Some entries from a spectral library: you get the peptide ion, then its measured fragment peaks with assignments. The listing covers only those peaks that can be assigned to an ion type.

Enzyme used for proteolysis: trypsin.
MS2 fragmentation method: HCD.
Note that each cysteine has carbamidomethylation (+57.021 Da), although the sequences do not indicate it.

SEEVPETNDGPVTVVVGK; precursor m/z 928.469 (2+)
129.102 ... 2 <y1-H2O>
130.085 ... 1 <y1-NH3>
147.111 ... 2 <y1>
183.113 ... 5 <int. VT-H2O>
186.123 ... 3 <y2-H2O>
189.087 ... 14 <a2>
199.071 ... 3 <b2-H2O>
199.108 ... 5 <int. PE-CO>
201.122 ... 7 <int. VT>
204.134 ... 20 <y2>
217.081 ... 49 <b2>
227.102 ... 13 <int. PE>
229.117 ... 5 <int. EV>
259.092 ... 1 <int. EE>
303.202 ... 15 <y3>
318.130 ... 1 <a3>
328.112 ... 3 <b3-H2O>
328.150 ... 5 <int. PET>
346.123 ... 99 <b3>
402.270 ... 12 <y4>
417.197 ... 11 <a4>
427.183 ... 3 <b4-H2O>
442.192 ... 3 <int. PETN>
445.192 ... 16 <b4>
501.337 ... 3 <y5>
557.219 ... 14 <int. PETND>
602.387 ... 7 <y6>
614.243 ... 1 <int. PETNDG>
697.364 ... 12 <y14-H2O++>
706.373 ... 77 <y14++>
755.906 ... 8 <y15++>
798.505 ... 7 <y8>
855.529 ... 30 <y9>
970.560 ... 9 <y10>
1084.590 ... 11 <y11>
1185.644 ... 21 <y12>
1314.676 ... 6 <y13>
1393.723 ... 5 <y14-H2O>
1411.738 ... 100 <y14>
P(correct): 0.99

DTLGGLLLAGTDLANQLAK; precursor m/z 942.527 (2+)
129.103 ... 6 <y1-H2O>
130.087 ... 5 <y1-NH3>
147.113 ... 14 <y1>
199.073 ... 13 <b2-H2O>
215.138 ... 4 <int. TL>
217.082 ... 5 <b2>
218.150 ... 11 <y2>
227.176 ... 4 <int. LL>
228.134 ... 14 <int. LGG>
312.154 ... 5 <b3-H2O>
313.223 ... 7 <y3-H2O>
331.235 ... 11 <y3>
341.218 ... 17 <int. LGGL>
426.194 ... 6 <b5-H2O>
442.266 ... 5 <y4-NH3>
444.208 ... 15 <b5>
529.297 ... 18 <a6>
539.281 ... 32 <b6-H2O>
557.292 ... 33 <b6>
573.338 ... 21 <y5>
644.376 ... 22 <y6>
652.368 ... 19 <b7-H2O>
670.380 ... 31 <b7>
757.458 ... 16 <y7>
765.450 ... 7 <b8-H2O>
783.458 ... 6 <b8>
836.483 ... 6 <b9-H2O>
854.487 ... 4 <b9>
872.483 ... 17 <y8>
973.530 ... 7 <y9>
1013.524 ... 6 <y10-NH3>
1030.550 ... 100 <y10>
1084.573 ... 4 <y11-NH3>
1101.588 ... 97 <y11>
1197.656 ... 4 <y12-NH3>
1214.669 ... 52 <y12>
1327.759 ... 41 <y13>
P(correct): 0.99

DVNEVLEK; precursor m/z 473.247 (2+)
129.102 ... 16 <y1-H2O>
130.086 ... 6 <y1-NH3>
147.113 ... 15 <y1>
187.108 ... 100 <a2>
201.123 ... 45 <int. EV-CO>
215.102 ... 12 <b2>
215.139 ... 3 <int. LE-CO>
229.119 ... 8 <int. EV>
243.133 ... 2 <int. LE>
244.093 ... 8 <int. NE>
258.144 ... 7 <y2-H2O>
276.155 ... 7 <y2>
311.132 ... 3 <b3-H2O>
329.146 ... 5 <b3>
343.162 ... 14 <int. VNE>
389.240 ... 13 <y3>
456.245 ... 2 <int. NEVL>
488.311 ... 12 <y4>
617.349 ... 7 <y5>
714.366 ... 8 <y6-NH3>
731.394 ... 47 <y6>
P(correct): 0.99

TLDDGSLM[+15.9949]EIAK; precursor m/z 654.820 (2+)
129.102 ... 22 <y1-H2O>
130.086 ... 5 <y1-NH3>
147.112 ... 12 <y1>
187.144 ... 100 <a2>
200.139 ... 4 <y2-H2O>
201.123 ... 6 <y2-NH3>
215.138 ... 27 <b2>
218.149 ... 7 <y2>
330.164 ... 5 <b3>
331.232 ... 3 <y3>
607.310 ... 4 <y5>
864.448 ... 13 <y8>
915.482 ... 6 <y9-CH4SO>
979.476 ... 10 <y9>
1030.501 ... 26 <y10-CH4SO>
1094.502 ... 41 <y10>
P(correct): 0.99

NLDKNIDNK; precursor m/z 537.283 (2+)
129.102 ... 100 <y1-H2O>
130.087 ... 14 <y1-NH3>
147.113 ... 28 <y1>
200.139 ... 85 <a2>
211.108 ... 5 <b2-NH3>
228.134 ... 27 <b2>
229.118 ... 4 <int. LD>
244.129 ... 29 <y2-NH3>
261.156 ... 66 <y2>
343.161 ... 9 <b3>
359.157 ... 4 <y3-NH3>
366.205 ... 5 <y6++>
376.182 ... 10 <y3>
423.720 ... 10 <y7++>
454.230 ... 4 <b4-NH3>
471.255 ... 12 <b4>
480.262 ... 23 <y8++>
489.267 ... 14 <y4>
528.774 ... 27 <p-NH3++>
585.298 ... 10 <b5>
586.282 ... 17 <y5-NH3>
603.310 ... 22 <y5>
698.384 ... 4 <b6>
731.406 ... 21 <y6>
796.387 ... 14 <b7-NH3>
813.409 ... 27 <b7>
829.408 ... 11 <y7-NH3>
846.431 ... 67 <y7>
959.509 ... 4 <y8>
P(correct): 0.99

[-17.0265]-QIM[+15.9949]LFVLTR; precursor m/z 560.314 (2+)
120.081 ... 11 <immonium F>
175.119 ... 8 <y1>
197.128 ... 2 <a2>
259.139 ... 2 <y2-NH3>
276.166 ... 12 <y2>
308.161 ... 7 <b3-CH4SO>
372.158 ... 100 <b3>
389.250 ... 32 <y3>
457.248 ... 4 <a4>
485.243 ... 19 <b4>
488.318 ... 44 <y4>
528.316 ... 3 <p-CH4SO++>
635.387 ... 52 <y5>
748.471 ... 35 <y6>
P(correct): 0.99